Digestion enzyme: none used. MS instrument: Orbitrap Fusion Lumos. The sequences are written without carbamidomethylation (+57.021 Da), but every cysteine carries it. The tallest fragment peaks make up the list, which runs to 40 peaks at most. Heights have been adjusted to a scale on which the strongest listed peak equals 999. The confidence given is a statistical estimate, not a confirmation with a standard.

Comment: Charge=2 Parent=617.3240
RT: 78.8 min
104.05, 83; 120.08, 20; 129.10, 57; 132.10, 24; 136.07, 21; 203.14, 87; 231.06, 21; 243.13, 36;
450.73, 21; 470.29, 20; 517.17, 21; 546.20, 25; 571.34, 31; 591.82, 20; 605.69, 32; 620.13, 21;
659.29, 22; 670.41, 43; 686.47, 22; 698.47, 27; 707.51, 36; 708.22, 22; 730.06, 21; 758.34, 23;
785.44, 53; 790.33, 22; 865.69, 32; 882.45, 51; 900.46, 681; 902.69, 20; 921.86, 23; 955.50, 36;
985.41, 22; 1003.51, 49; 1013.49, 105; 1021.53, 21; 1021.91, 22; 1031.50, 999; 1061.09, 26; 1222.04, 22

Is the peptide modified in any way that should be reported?
No reportable modification.

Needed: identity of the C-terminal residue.
Alanine [A].

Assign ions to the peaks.
203.14: y2 +LA
470.29: b4
571.34: b5 +T
670.41: b6 +V
785.44: b7 +D
900.46: b8 +D
450.73: b8 2+
1031.50: b9 +M
882.45: b8-H2O
1013.49: b9-H2O
1003.51: a9
231.06: int DD
104.05: imm. M

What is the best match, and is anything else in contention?
KLLDTVDDMLA
Est. probability: 99%

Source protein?
EH domain-containing protein 1 (EHD1, Q9H4M9, Homo sapiens), residues 377 to 387.

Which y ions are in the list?
y2.

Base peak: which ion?
The ion b9 accounts for m/z 1031.50: the first 9 residues (KLLDTVDDM), charge 1+.

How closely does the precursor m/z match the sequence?
m/z (calc) = 617.3234; error = +1.0 ppm.